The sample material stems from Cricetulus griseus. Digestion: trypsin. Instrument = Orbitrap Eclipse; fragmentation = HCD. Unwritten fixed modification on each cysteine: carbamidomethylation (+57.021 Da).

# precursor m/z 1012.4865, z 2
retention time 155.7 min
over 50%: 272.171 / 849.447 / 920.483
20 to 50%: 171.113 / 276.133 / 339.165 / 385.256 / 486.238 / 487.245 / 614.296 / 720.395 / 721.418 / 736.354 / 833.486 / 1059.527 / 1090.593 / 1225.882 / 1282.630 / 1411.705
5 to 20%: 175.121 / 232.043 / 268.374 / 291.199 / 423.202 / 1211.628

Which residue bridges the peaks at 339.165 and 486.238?
Gap 147.073: phenylalanine (F), residue mass 147.068.

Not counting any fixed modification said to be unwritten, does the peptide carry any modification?
Yes, the peptide has cyclisation to pyroglutamate on the N-terminus.

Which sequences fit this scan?
[Gln->pyro-Glu]-QNLFQEADDFLSTFLPR
Match confidence: 0.99

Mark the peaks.
y1 = 175.121, y2 = 272.171, y3 = 385.256, y6 = 720.395, y7 = 833.486, b3 = 339.165, b4 = 486.238, b5 = 614.296

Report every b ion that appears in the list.
b3, b4 and b5.